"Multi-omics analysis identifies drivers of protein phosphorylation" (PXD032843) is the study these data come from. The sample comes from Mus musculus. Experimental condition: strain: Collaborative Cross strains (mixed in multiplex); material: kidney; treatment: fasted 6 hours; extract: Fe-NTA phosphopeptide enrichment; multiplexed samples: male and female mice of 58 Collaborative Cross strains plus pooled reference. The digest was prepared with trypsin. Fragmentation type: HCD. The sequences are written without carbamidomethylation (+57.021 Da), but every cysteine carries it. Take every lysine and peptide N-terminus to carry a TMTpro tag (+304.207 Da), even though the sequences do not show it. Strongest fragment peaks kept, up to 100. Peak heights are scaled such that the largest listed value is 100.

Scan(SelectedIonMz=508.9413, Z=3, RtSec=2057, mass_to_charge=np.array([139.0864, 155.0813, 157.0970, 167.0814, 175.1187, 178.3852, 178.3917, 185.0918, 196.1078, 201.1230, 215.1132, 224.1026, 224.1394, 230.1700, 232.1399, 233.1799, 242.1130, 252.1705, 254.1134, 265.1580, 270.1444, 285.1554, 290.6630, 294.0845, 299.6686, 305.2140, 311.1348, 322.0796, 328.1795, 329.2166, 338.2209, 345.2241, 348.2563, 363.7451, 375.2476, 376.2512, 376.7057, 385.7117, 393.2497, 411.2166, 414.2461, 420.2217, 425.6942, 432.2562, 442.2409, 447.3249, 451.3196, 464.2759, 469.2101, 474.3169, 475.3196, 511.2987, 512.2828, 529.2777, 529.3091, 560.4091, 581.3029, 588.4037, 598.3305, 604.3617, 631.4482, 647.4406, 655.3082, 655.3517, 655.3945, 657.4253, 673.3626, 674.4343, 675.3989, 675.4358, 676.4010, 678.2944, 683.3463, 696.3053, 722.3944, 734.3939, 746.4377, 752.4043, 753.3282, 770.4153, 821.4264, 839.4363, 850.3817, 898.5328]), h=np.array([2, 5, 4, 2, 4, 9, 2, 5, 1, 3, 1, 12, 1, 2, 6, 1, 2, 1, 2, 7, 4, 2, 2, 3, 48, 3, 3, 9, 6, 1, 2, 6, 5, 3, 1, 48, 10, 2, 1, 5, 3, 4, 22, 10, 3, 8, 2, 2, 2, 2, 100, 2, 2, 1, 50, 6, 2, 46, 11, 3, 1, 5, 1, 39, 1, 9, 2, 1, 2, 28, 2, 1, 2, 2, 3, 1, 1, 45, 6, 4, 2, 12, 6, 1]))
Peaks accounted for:
475.3196  b2
529.3091  y5
376.2512  b1
299.6686  y6-H3PO4^2
588.4037  b3
752.4043  y8-H3PO4
655.3517  y7-H3PO4
675.4358  b4
425.6942  y8^2
839.4363  y9-H3PO4
224.1026  SPG-H2O internal
598.3305  y6-H3PO4
432.2562  y4
376.7057  y8-H3PO4^2
657.4253  b4-H2O
322.0796  PGS(+79.97) internal
447.3249  a2
265.1580  y5^2
850.3817  y8
328.1795  y7-H3PO4^2
560.4091  a3
345.2241  y3
232.1399  y2
753.3282  y7
155.0813  PG internal
348.2563  a1
647.4406  a4
185.0918  SP internal
175.1187  y1
420.2217  y9-H3PO4^2
157.0970  SP-CO internal
305.2140  whole tag
414.2461  y4-H2O
201.1230  IS internal
511.2987  y5-H2O
469.2101  y9^2
167.0814  SP-H2O internal
696.3053  y6
242.1130  SPG internal
512.2828  y5-NH3
898.5328  b7-H3PO4
678.2944  y6-H2O
215.1132  y2-NH3
Proposed peptide: AVISPGS(+79.97)PSLGR 99%
Mass error: -0.8 ppm
Intensity explained: 87%
Cleavages seen: 11 of 11
From protein: Tensin-1 (Tns1, E9Q0S6)
Position in protein: 1445-1456
Species: Mus musculus
Neutral mass: 1523.802 Da
Peptide ends: one end was not made by the enzyme
Residues whose order the peaks leave open: none